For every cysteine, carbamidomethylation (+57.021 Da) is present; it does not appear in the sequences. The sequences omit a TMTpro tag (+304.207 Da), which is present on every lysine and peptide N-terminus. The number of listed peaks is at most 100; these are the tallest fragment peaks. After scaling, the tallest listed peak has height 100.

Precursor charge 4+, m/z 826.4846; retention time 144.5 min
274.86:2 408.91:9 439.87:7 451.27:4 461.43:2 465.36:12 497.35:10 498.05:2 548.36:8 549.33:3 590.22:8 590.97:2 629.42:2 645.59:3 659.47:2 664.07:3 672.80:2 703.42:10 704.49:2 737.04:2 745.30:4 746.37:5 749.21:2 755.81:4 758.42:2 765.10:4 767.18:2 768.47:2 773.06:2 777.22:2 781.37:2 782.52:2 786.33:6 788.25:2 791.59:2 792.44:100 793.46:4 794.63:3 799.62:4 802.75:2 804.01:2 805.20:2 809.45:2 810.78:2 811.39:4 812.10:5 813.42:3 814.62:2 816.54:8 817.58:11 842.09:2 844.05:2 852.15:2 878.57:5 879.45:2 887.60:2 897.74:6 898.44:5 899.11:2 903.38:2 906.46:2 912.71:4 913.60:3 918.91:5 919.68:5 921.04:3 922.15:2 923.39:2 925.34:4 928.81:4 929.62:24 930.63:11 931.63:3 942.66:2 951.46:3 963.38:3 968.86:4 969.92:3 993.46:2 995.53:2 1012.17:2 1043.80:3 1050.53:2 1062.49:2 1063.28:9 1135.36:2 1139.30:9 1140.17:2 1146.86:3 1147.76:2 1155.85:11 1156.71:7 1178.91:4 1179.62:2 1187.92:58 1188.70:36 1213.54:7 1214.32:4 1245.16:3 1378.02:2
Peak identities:
451.27 y(1)
993.46 y(6)
497.35 y(6)^2
1179.62 y(8)
548.36 y(12)^3
1139.30 y(18)^2
1187.92 y(19)^2
792.44 y(19)^3
703.42 b(4)
816.54 b(5)
408.91 b(5)^2
929.62 b(6)
465.36 b(6)^2
1155.85 b(19)^2
704.49 b(4) isotope
930.63 b(6) isotope
Call: LTALLLPPDPIVINHVISVDPSDQK
Confidence: 0.99
Chemical formula: C139[13C]14H254N32[15N]4O43
Error: -1.6 ppm
Matched intensity: 48%
Source protein: SWI/SNF-related matrix-associated actin-dependent regulator of chromatin subfamily D member 3 (SMARCD3, Q6STE5)
Precursor neutral mass: 3301.909 Da
Stretches of unproven order: L1-L4, P8-I13, N14-I17, S18-V19, D20-Q24

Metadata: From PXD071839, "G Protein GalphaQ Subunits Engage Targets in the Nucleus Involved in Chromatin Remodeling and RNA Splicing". The origin of the sample is Homo sapiens. Sample conditions: strain: HEK293A; material: cells; extract: streptavidin pulldown of biotinylated proteins; multiplexed conditions: Galphaq(Q209L)-TurboID, Galphaq(wild type)-TurboID, TurboID-CaaX control. Proteolytic enzyme: trypsin. Instrument: Orbitrap Fusion (fragmentation by CID). The fragment scans are low resolution (about ±0.5 m/z).